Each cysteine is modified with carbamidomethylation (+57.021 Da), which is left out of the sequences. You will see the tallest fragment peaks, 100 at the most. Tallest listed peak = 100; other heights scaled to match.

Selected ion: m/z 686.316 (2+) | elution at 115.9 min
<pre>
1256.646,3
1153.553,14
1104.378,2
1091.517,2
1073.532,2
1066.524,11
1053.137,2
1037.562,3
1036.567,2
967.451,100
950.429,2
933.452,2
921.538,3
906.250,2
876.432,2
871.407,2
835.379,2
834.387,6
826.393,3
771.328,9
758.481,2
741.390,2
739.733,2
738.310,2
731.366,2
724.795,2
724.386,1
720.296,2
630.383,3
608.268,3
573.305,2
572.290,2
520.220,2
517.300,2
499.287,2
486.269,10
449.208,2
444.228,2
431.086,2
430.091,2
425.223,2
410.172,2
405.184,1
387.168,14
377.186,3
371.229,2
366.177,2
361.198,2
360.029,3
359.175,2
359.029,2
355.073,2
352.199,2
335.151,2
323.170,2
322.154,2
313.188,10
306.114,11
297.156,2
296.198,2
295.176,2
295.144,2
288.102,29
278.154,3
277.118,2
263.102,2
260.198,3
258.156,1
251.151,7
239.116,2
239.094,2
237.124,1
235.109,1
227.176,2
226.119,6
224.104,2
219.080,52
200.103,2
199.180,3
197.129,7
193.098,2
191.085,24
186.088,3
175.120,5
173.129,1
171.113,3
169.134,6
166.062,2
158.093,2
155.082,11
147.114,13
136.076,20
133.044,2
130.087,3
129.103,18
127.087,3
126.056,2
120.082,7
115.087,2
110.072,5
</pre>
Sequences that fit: {"M[Oxidation]ASVPVYCLCR": "near certain, 99%"}
Modifications: oxidation on M1; Molecular formula: C57H94N16O17S3; Monoisotopic mass: 1370.6145 Da; Matched intensity: 60%; Cleavages seen: 7 of 10; Taxon: Homo sapiens; Neutral mass: 1370.617 Da
Fragment matches: [(133.04, "immonium C(cam)"), (136.08, "immonium Y"), (155.08, "b2-64"), (158.09, "y1-17"), (169.13, "int. VP-28"), (175.12, "y1"), (191.09, "a2"), (197.13, "int. VP"), (219.08, "b2"), (288.10, "b3-18"), (296.20, "int. VPV"), (306.11, "b3"), (335.15, "y2"), (377.19, "a4"), (387.17, "b4-18"), (405.18, "b4"), (608.27, "y4"), (771.33, "y5"), (950.43, "y7-17"), (967.45, "y7"), (1066.52, "y8"), (1153.55, "y9")]

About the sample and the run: The origin of the sample is Homo sapiens. Digestion was done with trypsin. Fragmentation was done with HCD.